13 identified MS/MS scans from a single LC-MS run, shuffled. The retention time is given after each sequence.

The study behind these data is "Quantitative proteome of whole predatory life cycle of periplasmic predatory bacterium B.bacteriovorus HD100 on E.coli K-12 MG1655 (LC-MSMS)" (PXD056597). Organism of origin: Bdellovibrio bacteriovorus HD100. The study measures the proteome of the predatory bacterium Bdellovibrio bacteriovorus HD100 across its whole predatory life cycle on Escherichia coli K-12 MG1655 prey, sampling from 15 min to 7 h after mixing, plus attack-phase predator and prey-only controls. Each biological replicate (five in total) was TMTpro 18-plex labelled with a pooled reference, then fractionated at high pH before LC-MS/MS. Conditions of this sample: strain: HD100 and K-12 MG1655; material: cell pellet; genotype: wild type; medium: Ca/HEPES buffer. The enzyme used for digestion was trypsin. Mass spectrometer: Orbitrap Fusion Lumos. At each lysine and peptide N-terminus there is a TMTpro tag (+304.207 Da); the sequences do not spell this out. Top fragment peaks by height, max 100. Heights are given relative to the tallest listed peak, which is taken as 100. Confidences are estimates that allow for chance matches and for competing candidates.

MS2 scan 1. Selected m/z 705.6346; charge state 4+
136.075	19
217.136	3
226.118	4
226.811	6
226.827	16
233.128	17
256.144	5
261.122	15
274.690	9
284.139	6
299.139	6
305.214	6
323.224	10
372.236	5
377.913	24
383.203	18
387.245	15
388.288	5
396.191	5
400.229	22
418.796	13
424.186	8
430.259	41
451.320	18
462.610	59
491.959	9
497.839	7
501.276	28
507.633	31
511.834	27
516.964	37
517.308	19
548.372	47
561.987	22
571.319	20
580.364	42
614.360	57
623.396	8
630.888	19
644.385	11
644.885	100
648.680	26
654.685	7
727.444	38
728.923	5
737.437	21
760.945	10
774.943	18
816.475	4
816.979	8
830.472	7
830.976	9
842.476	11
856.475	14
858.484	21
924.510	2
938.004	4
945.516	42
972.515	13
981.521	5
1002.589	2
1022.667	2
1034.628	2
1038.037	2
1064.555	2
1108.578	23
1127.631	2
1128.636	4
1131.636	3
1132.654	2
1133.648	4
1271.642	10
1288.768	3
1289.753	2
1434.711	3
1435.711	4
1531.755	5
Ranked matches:
1. KVWHEPYYYSMIITPQR, probability 0.99
Peak annotations: y3 +PQR = 400.229 | y4 +T = 501.276 | y5 +I = 614.360 | y6 +I = 727.444 | y7 +M = 858.484 | y8 +S = 945.516 | y9 +Y = 1108.578 | y10 +Y = 1271.642 | y11 +Y = 1434.711 | y12 +P = 1531.755 | b2++ +KV = 418.796 | b3 +W = 1022.667 | b3++ = 511.834 | b4++ +H = 580.364 | b4+++ = 387.245 | b5 +E = 1288.768 | b5++ = 644.885 | b5+++ = 430.259 | b6+++ +P = 462.610 | b7++ +Y = 774.943 | b7+++ = 516.964 | b8++ +Y = 856.475 | b8+++ = 571.319 | b9++ +Y = 938.004 | b10++ +S = 981.521 | b10+++ = 654.685 | y3-NH3 = 383.203 | b10-H2O++ = 972.515 | b11-H2O++ = 1038.037 | PQ internal = 226.118 | PY-CO internal = 233.128 | PY internal = 261.122 | PYY internal = 424.186 | immonium Y = 136.075 | tag ion = 305.214 | y11 13C = 1435.711
tR = 73.1 min

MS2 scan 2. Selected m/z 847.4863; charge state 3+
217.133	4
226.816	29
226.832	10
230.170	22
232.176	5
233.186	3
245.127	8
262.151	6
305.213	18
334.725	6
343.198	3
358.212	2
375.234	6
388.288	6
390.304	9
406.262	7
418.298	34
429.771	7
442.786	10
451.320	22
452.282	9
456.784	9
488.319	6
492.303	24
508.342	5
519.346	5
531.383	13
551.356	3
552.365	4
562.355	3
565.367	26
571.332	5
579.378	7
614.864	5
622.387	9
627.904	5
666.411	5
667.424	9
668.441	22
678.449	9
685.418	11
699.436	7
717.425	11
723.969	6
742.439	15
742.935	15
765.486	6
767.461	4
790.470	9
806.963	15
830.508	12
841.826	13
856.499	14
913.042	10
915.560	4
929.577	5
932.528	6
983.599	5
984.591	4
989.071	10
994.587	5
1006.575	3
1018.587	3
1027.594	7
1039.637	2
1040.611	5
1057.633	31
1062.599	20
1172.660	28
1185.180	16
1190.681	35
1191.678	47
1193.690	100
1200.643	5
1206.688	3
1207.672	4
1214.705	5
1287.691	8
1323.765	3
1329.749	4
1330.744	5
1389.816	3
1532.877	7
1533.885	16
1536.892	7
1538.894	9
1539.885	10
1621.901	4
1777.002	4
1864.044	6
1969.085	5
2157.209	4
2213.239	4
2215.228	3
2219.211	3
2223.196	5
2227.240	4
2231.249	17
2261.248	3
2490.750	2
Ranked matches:
1. LLHPFAPFISEEIYQK, probability 0.99
Peak annotations: y1 +K = 451.320 | y2 +Q = 579.378 | y3 +Y = 742.439 | y7 = 1200.643 | b1 +L = 418.298 | b2 +L = 531.383 | b3 +H = 668.441 | b3++ = 334.725 | b5++ +PF = 456.784 | b6 +A = 983.599 | b6++ = 492.303 | y2-NH3 = 562.355 | a1 = 390.304 | tag ion = 305.213
Further peaks fit a co-eluting peptide: TLFTNIFTK/2 at m/z 847.01, with b2 = 519.346 | y2 = 552.365 | b3 = 666.411 | y3 = 699.436 | b4 = 767.461 | b6 = 994.587
tR = 87.7 min

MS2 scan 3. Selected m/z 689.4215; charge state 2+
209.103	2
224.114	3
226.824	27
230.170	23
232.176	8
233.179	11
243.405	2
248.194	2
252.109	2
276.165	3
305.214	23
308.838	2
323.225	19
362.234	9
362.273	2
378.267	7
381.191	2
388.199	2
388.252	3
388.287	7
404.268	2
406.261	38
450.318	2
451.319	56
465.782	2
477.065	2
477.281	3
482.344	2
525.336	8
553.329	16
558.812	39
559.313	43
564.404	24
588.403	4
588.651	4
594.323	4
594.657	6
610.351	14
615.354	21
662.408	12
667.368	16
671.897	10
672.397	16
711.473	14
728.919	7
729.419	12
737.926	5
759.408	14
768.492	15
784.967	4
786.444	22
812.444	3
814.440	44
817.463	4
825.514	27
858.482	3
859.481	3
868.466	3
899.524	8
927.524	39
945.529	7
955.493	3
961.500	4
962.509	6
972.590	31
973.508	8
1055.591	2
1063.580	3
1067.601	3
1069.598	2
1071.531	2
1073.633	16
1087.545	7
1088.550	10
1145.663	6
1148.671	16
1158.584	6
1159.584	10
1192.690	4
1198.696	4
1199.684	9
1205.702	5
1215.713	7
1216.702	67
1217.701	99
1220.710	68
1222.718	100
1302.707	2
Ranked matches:
1. TFGGFLK, probability 0.99
Peak annotations: y1 +K = 451.319 | y2 +L = 564.404 | y3 +F = 711.473 | y4 +G = 768.492 | y5 +G = 825.514 | y6 +F = 972.590 | b1 +T = 406.261 | b2 +F = 553.329 | b3 +G = 610.351 | b4 +G = 667.368 | b5 +F = 814.440 | b6 +L = 927.524 | a1 = 378.267 | a2 = 525.336 | a5 = 786.444 | a6 = 899.524 | tag ion = 305.214
tR = 76.7 min

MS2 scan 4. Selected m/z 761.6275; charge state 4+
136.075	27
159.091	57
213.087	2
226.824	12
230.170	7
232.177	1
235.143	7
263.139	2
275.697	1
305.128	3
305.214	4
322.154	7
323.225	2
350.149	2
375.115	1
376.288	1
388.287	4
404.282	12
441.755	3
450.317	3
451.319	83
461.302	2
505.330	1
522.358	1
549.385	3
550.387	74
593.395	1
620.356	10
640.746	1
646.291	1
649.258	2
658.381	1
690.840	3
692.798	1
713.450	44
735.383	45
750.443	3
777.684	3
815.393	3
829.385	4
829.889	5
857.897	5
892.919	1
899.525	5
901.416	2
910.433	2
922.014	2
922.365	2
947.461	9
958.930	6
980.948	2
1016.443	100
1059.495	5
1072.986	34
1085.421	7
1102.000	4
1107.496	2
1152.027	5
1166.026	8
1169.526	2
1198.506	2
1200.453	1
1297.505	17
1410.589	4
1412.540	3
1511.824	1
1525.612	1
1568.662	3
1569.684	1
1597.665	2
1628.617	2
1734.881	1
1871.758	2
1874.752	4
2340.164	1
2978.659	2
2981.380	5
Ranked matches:
1. VTDDPDYNRGGYGSDDLWYVK, probability 0.99
Peak annotations: y1 +K = 451.319 | y2 +V = 550.387 | y2++ = 275.697 | y3 +Y = 713.450 | y4 +W = 899.525 | b1 +V = 404.282 | b2 +T = 505.330 | b3 +D = 620.356 | b4 +D = 735.383 | b6 +PD = 947.461 | b9++ +YNR = 690.840 | b12++ +GGY = 829.385 | b13++ +G = 857.897 | b14++ +S = 901.416 | b15++ +D = 958.930 | b16++ +D = 1016.443 | b17++ +L = 1072.986 | b18++ +W = 1166.026 | y4-NH3++ = 441.755 | a1 = 376.288 | DP internal = 213.087 | YV-CO internal = 235.143 | YV internal = 263.139 | WY-CO internal = 322.154 | WY internal = 350.149 | GSDD internal = 375.115 | PDYNR internal = 646.291 | immonium Y = 136.075 | immonium W = 159.091 | tag ion = 305.214 | b12++ 13C = 829.889
tR = 73.2 min

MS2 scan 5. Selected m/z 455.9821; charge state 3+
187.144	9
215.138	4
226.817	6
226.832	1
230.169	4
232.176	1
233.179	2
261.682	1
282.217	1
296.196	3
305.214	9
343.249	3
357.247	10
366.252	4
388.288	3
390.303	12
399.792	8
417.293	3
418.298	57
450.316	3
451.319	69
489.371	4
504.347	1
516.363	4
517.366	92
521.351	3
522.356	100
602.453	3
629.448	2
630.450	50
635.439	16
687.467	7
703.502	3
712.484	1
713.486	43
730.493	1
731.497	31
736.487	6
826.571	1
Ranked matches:
1. IVLTLAK, probability 0.99
Peak annotations: y1 +K = 451.319 | y2 +A = 522.356 | y2++ = 261.682 | y3 +L = 635.439 | y4 +T = 736.487 | b1 +I = 418.298 | b2 +V = 517.366 | b3 +L = 630.450 | b4 +T = 731.497 | y2-H2O = 504.347 | b4-H2O = 713.486 | b5-H2O = 826.571 | a1 = 390.303 | a2 = 489.371 | a3 = 602.453 | a4 = 703.502 | LT-CO internal = 187.144 | LT internal = 215.138 | tag ion = 305.214
tR = 80.5 min

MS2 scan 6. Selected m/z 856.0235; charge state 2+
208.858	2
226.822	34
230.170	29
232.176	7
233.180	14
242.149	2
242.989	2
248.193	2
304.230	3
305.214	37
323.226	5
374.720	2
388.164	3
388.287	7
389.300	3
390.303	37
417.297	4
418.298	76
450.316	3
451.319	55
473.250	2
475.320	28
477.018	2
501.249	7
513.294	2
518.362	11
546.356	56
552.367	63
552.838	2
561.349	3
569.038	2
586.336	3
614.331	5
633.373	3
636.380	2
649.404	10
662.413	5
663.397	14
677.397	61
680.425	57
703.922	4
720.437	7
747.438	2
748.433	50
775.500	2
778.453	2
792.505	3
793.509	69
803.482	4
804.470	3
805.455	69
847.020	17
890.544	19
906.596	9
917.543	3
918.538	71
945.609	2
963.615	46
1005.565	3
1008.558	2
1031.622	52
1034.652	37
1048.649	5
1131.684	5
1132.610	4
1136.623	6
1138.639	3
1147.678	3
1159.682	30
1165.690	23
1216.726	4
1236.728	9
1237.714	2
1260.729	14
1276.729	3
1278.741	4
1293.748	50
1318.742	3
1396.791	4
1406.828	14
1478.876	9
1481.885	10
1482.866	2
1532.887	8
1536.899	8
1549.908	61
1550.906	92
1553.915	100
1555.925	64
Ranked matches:
1. IGAMAGILQTK, probability 0.99
Peak annotations: y1 +K = 451.319 | y2 +T = 552.367 | y3 +Q = 680.425 | y4 +L = 793.509 | y5 +I = 906.596 | y6 +G = 963.615 | y7 +A = 1034.652 | y8 +M = 1165.690 | y9 +A = 1236.728 | y10 +G = 1293.748 | b1 +I = 418.298 | b2 +G = 475.320 | b3 +A = 546.356 | b4 +M = 677.397 | b5 +A = 748.433 | b6 +G = 805.455 | b7 +I = 918.538 | b8 +L = 1031.622 | b9 +Q = 1159.682 | b10 +T = 1260.729 | y3-H2O = 662.413 | y3-NH3 = 663.397 | y4-H2O = 775.500 | y6-H2O = 945.609 | y8-H2O = 1147.678 | y10-NH3 = 1276.729 | a1 = 390.303 | a3 = 518.362 | a4 = 649.404 | a5 = 720.437 | a7 = 890.544 | a9 = 1131.684 | prec-H2O++ = 847.020 | LQ internal = 242.149 | tag ion = 305.214
tR = 82.2 min

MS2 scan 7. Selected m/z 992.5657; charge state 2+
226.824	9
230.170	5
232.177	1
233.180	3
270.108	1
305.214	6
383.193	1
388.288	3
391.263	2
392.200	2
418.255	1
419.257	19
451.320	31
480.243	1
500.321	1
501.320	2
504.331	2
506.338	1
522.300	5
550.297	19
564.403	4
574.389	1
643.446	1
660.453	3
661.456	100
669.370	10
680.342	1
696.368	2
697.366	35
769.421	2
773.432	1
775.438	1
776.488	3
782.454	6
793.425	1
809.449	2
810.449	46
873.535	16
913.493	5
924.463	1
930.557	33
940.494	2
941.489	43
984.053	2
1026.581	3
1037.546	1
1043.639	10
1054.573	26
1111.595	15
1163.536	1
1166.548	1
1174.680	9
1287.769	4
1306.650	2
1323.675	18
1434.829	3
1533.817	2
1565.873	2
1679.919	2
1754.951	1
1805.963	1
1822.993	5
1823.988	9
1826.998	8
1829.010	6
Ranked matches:
1. NMFLMLGPDPLK, probability 0.99
Peak annotations: y1 +K = 451.320 | y2 +L = 564.403 | y3 +P = 661.456 | y4 +D = 776.488 | y5 +P = 873.535 | y6 +G = 930.557 | y7 +L = 1043.639 | y8 +M = 1174.680 | y9 +L = 1287.769 | y10 +F = 1434.829 | y11 +M = 1565.873 | b1 +N = 419.257 | b2 +M = 550.297 | b3 +F = 697.366 | b4 +L = 810.449 | b5 +M = 941.489 | b6 +L = 1054.573 | b7 +G = 1111.595 | b9 +PD = 1323.675 | b11 +PL = 1533.817 | y3-H2O = 643.446 | b3-NH3 = 680.342 | b4-NH3 = 793.425 | b5-NH3 = 924.463 | b6-NH3 = 1037.546 | b9-NH3 = 1306.650 | a1 = 391.263 | a2 = 522.300 | a3 = 669.370 | a4 = 782.454 | a5 = 913.493 | a6 = 1026.581 | prec-NH3++ = 984.053 | GPD internal = 270.108 | LGPD internal = 383.193 | MFL internal = 392.200 | tag ion = 305.214
tR = 90.7 min

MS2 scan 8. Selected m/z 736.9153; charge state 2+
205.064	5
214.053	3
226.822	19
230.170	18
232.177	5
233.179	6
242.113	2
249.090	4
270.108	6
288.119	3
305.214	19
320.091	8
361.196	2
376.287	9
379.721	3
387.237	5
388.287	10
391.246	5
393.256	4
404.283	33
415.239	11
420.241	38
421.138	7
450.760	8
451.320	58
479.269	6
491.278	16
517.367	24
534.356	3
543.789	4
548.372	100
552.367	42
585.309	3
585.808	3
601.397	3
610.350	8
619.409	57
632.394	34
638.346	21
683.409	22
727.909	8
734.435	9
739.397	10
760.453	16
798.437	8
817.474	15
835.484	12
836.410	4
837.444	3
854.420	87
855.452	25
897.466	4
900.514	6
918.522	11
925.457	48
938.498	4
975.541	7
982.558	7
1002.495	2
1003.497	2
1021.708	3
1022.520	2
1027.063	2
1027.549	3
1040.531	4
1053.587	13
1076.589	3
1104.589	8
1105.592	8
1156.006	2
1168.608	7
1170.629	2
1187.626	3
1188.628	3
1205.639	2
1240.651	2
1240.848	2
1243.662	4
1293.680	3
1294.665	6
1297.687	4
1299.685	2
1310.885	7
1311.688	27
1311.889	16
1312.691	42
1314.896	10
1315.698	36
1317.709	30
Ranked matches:
1. DAFTDAPK, probability 0.99
Peak annotations: y1 +K = 451.320 | y2 +P = 548.372 | y3 +A = 619.409 | y4 +D = 734.435 | y5 +T = 835.484 | y6 +F = 982.558 | y7 +A = 1053.587 | b1 +D = 420.241 | b2 +A = 491.278 | b3 +F = 638.346 | b4 +T = 739.397 | b5 +D = 854.420 | b6 +A = 925.457 | y3-H2O = 601.397 | y5-H2O = 817.474 | b5-H2O = 836.410 | a3 = 610.350 | a6 = 897.466 | prec-H2O++ = 727.909 | TDA-H2O internal = 270.108 | TDA internal = 288.119 | tag ion = 305.214
Further peaks fit a co-eluting peptide: VIDQGTGETM[+15.9949]GDMTK/3 at m/z 736.38, with b2 = 517.367 | y2 = 552.367 | b3 = 632.394 | y3 = 683.409 | b4 = 760.453 | y4 = 798.437 | y5 = 855.452 | b6 = 918.522 | b7 = 975.541 | y6 = 1002.495 | b8 = 1104.589 | b9 = 1205.639
tR = 53.5 min

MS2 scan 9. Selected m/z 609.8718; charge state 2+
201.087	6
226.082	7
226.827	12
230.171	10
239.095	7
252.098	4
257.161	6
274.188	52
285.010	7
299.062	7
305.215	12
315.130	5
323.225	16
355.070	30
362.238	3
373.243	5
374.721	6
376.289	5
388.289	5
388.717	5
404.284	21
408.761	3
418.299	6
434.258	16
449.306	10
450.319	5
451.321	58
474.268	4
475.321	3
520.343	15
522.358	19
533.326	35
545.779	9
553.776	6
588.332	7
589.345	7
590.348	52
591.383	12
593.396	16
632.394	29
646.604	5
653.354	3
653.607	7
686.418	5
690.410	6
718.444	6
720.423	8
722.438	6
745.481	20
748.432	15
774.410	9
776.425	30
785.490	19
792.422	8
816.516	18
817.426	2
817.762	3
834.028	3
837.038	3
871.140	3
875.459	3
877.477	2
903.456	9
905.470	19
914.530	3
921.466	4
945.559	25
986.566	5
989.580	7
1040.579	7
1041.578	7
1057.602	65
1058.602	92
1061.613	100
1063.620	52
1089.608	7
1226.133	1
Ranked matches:
1. EVVLAEVR, probability 0.98
Peak annotations: y2 +VR = 274.188 | y4 +AE = 474.268 | y6 +VL = 686.418 | y7 +V = 785.490 | b1 +E = 434.258 | b2 +V = 533.326 | b3 +V = 632.394 | b4 +L = 745.481 | b5 +A = 816.516 | b6 +E = 945.559 | y2-NH3 = 257.161 | tag ion = 305.215
tR = 60.0 min

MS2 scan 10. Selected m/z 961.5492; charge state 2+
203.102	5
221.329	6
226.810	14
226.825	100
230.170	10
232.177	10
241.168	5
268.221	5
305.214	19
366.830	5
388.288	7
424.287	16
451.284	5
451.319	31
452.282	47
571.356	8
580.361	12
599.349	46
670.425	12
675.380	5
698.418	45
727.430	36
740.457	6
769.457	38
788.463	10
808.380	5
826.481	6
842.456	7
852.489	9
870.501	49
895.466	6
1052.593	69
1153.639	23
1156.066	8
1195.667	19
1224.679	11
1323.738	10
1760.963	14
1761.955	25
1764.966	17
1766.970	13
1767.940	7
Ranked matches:
1. FFVATPLDFEK, probability 0.99
Peak annotations: y1 +K = 451.319 | y2 +E = 580.361 | y3 +F = 727.430 | y4 +D = 842.456 | y6 +PL = 1052.593 | y7 +T = 1153.639 | y8 +A = 1224.679 | y9 +V = 1323.738 | b1 +F = 452.282 | b2 +F = 599.349 | b3 +V = 698.418 | b4 +A = 769.457 | b5 +T = 870.501 | b8 +PLD = 1195.667 | b5-H2O = 852.489 | a1 = 424.287 | a2 = 571.356 | a3 = 670.425 | tag ion = 305.214
tR = 89.7 min

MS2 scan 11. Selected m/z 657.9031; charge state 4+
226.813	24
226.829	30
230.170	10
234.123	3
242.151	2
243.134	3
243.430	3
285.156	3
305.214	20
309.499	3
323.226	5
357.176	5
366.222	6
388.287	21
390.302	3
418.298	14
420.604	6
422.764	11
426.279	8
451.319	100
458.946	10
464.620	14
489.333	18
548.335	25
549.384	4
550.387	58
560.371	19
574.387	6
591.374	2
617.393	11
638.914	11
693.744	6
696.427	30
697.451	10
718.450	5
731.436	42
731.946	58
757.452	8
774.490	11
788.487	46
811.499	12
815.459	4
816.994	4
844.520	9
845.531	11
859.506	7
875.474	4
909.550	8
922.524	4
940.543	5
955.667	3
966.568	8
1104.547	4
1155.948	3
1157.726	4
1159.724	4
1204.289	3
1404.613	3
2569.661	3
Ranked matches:
1. LAAGNLKDALLENFVK, probability 0.99
Peak annotations: y1 +K = 451.319 | y2 +V = 550.387 | y3 +F = 697.451 | y4 +N = 811.499 | y5 +E = 940.543 | b1 +L = 418.298 | b2 +A = 489.333 | b3 +A = 560.371 | b4 +G = 617.393 | b5 +N = 731.436 | b6 +L = 844.520 | b7++ +K = 638.914 | b8++ +D = 696.427 | b9++ +A = 731.946 | b10++ +L = 788.487 | b12++ +LE = 909.550 | b13++ +N = 966.568 | y5-H2O = 922.524 | a1 = 390.302 | LE internal = 243.134 | GNL internal = 285.156 | LEN internal = 357.176 | KD internal = 548.335 | tag ion = 305.214
tR = 88.9 min

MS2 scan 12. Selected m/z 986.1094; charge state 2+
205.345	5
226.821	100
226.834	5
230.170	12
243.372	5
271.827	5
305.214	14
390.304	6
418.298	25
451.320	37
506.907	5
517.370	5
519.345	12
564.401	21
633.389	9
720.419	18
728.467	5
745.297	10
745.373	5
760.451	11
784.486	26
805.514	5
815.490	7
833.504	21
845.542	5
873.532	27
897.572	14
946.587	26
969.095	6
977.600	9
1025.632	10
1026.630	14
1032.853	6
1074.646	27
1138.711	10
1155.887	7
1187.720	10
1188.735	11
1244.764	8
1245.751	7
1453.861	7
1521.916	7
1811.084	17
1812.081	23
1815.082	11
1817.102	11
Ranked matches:
1. LTNSIIQLGYLK, probability 0.99
Peak annotations: y1 +K = 451.320 | y2 +L = 564.401 | y4 +GY = 784.486 | y5 +L = 897.572 | y6 +Q = 1025.632 | y7 +I = 1138.711 | b1 +L = 418.298 | b2 +T = 519.345 | b3 +N = 633.389 | b4 +S = 720.419 | b5 +I = 833.504 | b6 +I = 946.587 | b7 +Q = 1074.646 | b8 +L = 1187.720 | b5-H2O = 815.490 | a1 = 390.304 | a5 = 805.514 | prec-NH3++ = 977.600 | tag ion = 305.214
tR = 87.5 min

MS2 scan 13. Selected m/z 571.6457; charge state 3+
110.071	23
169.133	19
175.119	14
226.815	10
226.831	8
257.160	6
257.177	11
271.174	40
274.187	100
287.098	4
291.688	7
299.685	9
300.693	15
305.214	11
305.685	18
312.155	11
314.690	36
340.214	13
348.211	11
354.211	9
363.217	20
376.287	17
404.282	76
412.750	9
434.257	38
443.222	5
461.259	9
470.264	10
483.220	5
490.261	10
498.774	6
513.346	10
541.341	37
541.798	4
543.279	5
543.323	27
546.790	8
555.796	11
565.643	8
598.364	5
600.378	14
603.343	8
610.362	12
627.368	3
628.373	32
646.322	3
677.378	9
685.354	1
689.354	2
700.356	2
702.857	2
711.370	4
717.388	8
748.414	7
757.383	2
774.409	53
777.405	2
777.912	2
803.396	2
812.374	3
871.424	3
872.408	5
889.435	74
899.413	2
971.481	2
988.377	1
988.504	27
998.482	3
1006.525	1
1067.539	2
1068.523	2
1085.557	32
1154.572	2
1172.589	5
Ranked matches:
1. VHSPVDGNITDVR, probability 0.99
Peak annotations: y1 +R = 175.119 | y2 +V = 274.187 | y4 +TD = 490.261 | y5 +I = 603.343 | y6 +N = 717.388 | y7 +G = 774.409 | y8 +D = 889.435 | y9 +V = 988.504 | y10 +P = 1085.557 | y10++ = 543.279 | y11 +S = 1172.589 | b1 +V = 404.282 | b2 +H = 541.341 | b2++ = 271.174 | b3 +S = 628.373 | b3++ = 314.690 | b4++ +P = 363.217 | b5++ +V = 412.750 | b6++ +D = 470.264 | b7++ +G = 498.774 | b8++ +N = 555.796 | y2-NH3 = 257.160 | y6-NH3 = 700.356 | y7-NH3 = 757.383 | y8-H2O = 871.424 | y8-NH3 = 872.408 | y9-NH3 = 971.481 | y10-H2O = 1067.539 | y10-NH3 = 1068.523 | y11-H2O = 1154.572 | y12-H2O++ = 646.322 | b3-H2O = 610.362 | b3-H2O++ = 305.685 | b4-H2O++ = 354.211 | b6-H2O++ = 461.259 | b8-H2O++ = 546.790 | b11-H2O++ = 711.370 | a1 = 376.287 | a2 = 513.346 | a3 = 600.378 | prec-H2O+++ = 565.643 | DGN internal = 287.098 | PVD internal = 312.155 | PVDGN internal = 483.220 | immonium H = 110.071 | tag ion = 305.214
Further peaks fit a co-eluting peptide: IGSDAYNQGLSER/3 at m/z 571.96, with b4 = 677.378 | y6 = 689.354 | b5 = 748.414 | y7 = 803.396
tR = 49.7 min